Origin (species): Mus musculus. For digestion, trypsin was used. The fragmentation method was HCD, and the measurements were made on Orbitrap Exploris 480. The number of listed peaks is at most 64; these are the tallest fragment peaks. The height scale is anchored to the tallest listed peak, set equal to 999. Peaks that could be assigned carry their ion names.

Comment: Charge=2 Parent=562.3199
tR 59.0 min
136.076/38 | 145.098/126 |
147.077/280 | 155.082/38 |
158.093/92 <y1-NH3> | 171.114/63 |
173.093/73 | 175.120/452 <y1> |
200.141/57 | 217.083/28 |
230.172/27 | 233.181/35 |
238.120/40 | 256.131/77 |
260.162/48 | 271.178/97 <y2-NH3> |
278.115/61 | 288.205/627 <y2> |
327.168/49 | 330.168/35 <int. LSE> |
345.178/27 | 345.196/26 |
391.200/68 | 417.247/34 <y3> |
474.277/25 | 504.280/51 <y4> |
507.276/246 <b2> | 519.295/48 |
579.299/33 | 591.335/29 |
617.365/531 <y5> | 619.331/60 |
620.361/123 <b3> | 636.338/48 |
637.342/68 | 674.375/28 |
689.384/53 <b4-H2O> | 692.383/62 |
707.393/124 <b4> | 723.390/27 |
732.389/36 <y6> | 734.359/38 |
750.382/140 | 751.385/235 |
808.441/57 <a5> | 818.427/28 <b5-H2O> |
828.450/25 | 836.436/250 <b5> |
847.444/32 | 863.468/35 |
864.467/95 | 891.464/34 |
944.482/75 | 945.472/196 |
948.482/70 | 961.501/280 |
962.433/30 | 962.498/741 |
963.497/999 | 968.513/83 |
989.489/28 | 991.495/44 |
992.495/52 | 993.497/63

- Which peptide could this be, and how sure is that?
  [TMTpro]-SDLSELR
Reliability: strong
Runners-up: [TMTpro]-SDISELR [very weak]

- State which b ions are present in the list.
  b2, b3, b4 and b5.

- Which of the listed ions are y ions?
  y1, y2, y3, y4, y5 and y6.

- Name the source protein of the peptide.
  Rho guanine nucleotide exchange factor 17 (Arhgef17, Q80U35), residues 475 to 481 (shared; other genes: 1).

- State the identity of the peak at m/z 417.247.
  m/z 417.247, ion y3, the last 3 residues (ELR), charge 1+.